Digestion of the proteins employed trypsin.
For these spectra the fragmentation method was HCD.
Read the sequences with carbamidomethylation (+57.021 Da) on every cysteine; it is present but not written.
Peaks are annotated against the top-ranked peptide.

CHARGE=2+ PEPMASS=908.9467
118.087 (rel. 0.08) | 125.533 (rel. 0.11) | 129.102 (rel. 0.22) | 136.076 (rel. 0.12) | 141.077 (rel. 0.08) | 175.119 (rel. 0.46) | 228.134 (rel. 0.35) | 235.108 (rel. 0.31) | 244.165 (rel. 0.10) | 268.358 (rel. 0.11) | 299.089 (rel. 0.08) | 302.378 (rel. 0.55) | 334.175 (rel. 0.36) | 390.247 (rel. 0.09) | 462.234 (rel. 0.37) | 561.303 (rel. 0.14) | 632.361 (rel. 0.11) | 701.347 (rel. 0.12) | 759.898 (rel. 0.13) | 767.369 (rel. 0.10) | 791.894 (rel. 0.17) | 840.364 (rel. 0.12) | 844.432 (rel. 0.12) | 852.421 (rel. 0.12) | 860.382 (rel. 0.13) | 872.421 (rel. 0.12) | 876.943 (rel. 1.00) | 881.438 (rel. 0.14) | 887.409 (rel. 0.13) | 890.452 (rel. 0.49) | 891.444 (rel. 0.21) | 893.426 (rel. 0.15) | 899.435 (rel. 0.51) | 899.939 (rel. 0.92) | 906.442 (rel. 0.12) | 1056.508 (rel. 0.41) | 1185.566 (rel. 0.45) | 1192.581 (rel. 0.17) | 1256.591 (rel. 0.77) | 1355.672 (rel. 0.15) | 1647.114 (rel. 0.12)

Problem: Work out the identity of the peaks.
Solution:
- y1 +R, 175.119
- y3 +SK, 390.247
- y5 +LE, 632.361
- y9, 1056.508
- y10 +E, 1185.566
- y11 +A, 1256.591
- y12 +V, 1355.672
- y14(2+) +VQ, 791.894
- b2 +YA, 235.108
- b3 +V, 334.175
- b4 +Q, 462.234
- b5 +V, 561.303
- y14-CH4SO(2+), 759.898
- prec-CH4SO(2+), 876.943
- prec-H2O(2+), 899.939
- int VQ, 228.134
- Imm-Y, 136.076

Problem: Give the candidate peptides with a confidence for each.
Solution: YAVQVAEGM[Oxidation]GYLESKR
Estimated probability: 0.99

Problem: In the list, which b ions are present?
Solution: b2, b3, b4 and b5.

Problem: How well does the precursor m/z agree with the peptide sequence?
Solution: m/z calculated: 908.9485. Resulting error: -2.0 ppm.

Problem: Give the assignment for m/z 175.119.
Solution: It is y1 at m/z 175.119: the last residue (R), charge 1+.

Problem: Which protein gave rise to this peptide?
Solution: Activated CDC42 kinase 1 (TNK2, Q07912), residues 232 to 247.